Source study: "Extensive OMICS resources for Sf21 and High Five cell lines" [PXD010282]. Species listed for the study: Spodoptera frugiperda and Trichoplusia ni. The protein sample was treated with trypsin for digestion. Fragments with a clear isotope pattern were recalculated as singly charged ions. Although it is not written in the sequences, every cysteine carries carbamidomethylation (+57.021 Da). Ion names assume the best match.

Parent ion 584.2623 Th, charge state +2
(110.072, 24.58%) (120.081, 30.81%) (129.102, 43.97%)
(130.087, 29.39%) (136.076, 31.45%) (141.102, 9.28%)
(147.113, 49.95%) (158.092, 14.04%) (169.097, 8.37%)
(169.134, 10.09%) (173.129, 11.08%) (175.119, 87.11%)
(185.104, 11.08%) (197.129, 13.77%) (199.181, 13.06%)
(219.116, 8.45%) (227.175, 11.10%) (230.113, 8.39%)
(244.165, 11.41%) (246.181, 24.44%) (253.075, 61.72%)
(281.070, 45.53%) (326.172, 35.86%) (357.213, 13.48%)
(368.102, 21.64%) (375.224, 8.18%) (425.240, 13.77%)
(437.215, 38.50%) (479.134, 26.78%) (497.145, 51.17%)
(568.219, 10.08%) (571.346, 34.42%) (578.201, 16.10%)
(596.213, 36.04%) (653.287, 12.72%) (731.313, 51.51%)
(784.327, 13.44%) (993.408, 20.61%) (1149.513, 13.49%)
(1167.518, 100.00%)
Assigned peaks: F immonium (120.081), y1-NH3 (158.092), y1 (175.119), b1 (185.104), y3 (437.215), y5 (653.287), b6 (731.313), y6 (784.327), b8 (993.408), parent (1167.518)
Possible identities:
1) [+27.9949]-RAQMTDFDR - moderate